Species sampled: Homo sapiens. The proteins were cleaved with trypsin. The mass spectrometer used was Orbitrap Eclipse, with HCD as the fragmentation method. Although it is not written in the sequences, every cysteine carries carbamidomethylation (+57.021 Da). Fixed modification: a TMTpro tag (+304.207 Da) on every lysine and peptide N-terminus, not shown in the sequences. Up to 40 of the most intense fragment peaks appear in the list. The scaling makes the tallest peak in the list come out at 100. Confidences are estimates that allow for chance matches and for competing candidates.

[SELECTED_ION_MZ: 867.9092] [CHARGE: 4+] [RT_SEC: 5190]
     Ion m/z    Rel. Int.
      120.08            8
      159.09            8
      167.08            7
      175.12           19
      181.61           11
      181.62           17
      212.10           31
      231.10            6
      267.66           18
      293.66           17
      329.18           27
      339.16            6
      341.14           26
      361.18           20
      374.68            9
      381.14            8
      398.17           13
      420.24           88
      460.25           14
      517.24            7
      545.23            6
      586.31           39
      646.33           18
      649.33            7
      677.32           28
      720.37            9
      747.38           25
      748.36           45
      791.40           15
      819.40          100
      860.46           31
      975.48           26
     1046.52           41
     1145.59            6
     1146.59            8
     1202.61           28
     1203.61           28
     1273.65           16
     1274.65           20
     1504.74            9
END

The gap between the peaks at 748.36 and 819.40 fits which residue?
Here the gap is 71.04, a match for alanine (A) with its residue mass of 71.04.

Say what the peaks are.
| m/z | ion |
|---|---|
| 175.12 | y1 |
| 361.18 | y3 |
| 460.25 | y4 |
| 646.33 | y5 |
| 747.38 | y6 |
| 860.46 | y7 |
| 975.48 | y8 |
| 1046.52 | y9 |
| 1145.59 | y10 |
| 1202.61 | y11 |
| 1273.65 | y12 |
| 420.24 | b1 |
| 677.32 | b3 |
| 748.36 | b4 |
| 819.40 | b5 |
| 649.33 | a3 |
| 720.37 | a4 |
| 791.40 | a5 |
| 212.10 | internal-PN |
| 231.10 | internal-TE |
| 329.18 | internal-VQT |
| 341.14 | internal-PNE |
| 398.17 | internal-PNEG |
| 545.23 | internal-PNEGF |
| 120.08 | imm(F) |
| 159.09 | imm(W) |
| 1146.59 | y10 13C |
| 1203.61 | y11 13C |
| 1274.65 | y12 13C |

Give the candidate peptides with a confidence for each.
1) DPCAAPNEGFCSAGVQTEAGVADLTWVGER - 99%

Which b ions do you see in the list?
b1, b3, b4 and b5.

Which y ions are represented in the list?
y1, y3, y4, y5, y6, y7, y8, y9, y10, y11 and y12.

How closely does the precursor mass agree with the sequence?
Theory gives m/z 867.9084; the error is then +0.9 ppm.